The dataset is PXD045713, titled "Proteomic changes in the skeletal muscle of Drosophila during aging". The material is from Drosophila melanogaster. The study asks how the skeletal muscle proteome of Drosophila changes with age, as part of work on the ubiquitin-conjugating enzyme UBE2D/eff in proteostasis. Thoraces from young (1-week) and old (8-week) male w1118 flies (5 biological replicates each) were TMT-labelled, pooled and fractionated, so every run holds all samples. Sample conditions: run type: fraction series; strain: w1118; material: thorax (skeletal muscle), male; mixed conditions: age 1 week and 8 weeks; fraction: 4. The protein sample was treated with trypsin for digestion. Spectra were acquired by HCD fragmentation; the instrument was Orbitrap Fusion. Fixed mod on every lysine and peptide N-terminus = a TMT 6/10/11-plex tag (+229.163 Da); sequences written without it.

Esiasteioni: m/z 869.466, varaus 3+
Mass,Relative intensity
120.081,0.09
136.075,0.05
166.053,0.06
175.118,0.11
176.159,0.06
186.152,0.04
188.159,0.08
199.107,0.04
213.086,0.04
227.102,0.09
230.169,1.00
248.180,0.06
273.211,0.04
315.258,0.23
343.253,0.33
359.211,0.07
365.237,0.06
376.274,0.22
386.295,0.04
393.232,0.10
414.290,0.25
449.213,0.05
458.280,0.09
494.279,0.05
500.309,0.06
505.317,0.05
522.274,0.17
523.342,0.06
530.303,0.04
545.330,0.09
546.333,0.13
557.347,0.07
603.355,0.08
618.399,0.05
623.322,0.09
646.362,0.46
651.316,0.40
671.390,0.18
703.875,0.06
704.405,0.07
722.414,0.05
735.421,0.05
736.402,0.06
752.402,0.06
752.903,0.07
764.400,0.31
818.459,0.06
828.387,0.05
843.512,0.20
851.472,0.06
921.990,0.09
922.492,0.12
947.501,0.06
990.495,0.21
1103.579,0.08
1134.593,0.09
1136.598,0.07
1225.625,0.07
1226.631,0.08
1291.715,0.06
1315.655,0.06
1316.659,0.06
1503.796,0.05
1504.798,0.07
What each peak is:
  376.274 y1+
  505.317 y2+
  618.399 y3+
  843.512 y5+
  500.309 y6++
  1291.715 y8+
  646.362 y8++
  703.875 y9++
  1503.796 y10+
  752.402 y10++
  921.990 y13++
  393.232 b1+
  522.274 b2+
  651.316 b3+
  764.400 b4+
  990.495 b6+
  1103.579 b7+
  1315.655 b9+
  365.237 a1+
  494.279 a2+
  623.322 a3+
  736.402 a4+
  449.213 int YER
  136.075 imm Y
  230.169 tag ion
  752.903 y10++ M+1
  922.492 y13++ M+1
  1316.659 b9+ M+1
  1504.798 y10+ M+1
Peptide: YEELPEIPDYERPQLEK (confident, 99%)
PTMs: only the fixed ones
Chemical formula: C113[13C]8H186N24[15N]2O37
Calculated mass: 2605.3681 Da
Share of listed intensity explained: 59%
Backbone bonds with an ion: 13 of 16
Order not fixed by the main ion series: P5-E6, Y10-E11, P13-Q14